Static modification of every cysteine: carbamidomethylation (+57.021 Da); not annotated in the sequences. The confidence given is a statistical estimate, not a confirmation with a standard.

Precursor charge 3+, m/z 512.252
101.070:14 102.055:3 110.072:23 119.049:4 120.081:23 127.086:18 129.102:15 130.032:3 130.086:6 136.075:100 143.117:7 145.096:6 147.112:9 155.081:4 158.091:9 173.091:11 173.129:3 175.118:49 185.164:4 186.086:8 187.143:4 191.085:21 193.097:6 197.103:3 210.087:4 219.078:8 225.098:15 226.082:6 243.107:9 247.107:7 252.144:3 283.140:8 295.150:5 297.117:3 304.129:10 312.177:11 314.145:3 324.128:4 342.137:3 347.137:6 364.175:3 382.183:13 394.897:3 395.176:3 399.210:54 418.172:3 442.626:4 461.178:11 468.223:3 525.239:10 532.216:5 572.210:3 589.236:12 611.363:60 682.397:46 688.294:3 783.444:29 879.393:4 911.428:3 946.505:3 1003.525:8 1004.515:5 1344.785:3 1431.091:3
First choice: M(ox)AQNAGYTAVISHR
ID confidence: 99%
PTMs: oxidation on M1
Calculated monoisotopic mass: 1533.7358 Da
Share of listed intensity explained: 76%
Bonds covered: 11 of 13
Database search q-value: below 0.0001
Peak labels: 101.070 imm Q | 110.072 imm H | 136.075 imm Y | 145.096 int(TA-CO) | 155.081 b(2)-CH4SO+ | 158.091 y(1)-NH3+ | 173.091 int(TA) | 175.118 y(1)+ | 186.086 int(NA) | 191.085 a(2)+ | 197.103 int(SH-CO) | 219.078 b(2)+ | 225.098 int(SH) | 243.107 int(QN) | 283.140 b(3)-CH4SO+ | 295.150 y(2)-NH3+ | 312.177 y(2)+ | 314.145 int(AQN) | 347.137 b(3)+ | 382.183 y(3)-NH3+ | 399.210 y(3)+ | 461.178 b(4)+ | 525.239 b(6)-CH4SO+ | 532.216 b(5)+ | 572.210 b(6)-NH3+ | 589.236 b(6)+ | 611.363 y(5)+ | 682.397 y(6)+ | 783.444 y(7)+ | 946.505 y(8)+ | 1003.525 y(9)+

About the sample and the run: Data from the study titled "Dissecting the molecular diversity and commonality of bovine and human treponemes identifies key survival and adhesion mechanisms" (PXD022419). Conditions of this sample: material: cell pellet. Digestion enzyme: trypsin. Measurements were performed with Q Exactive as the instrument.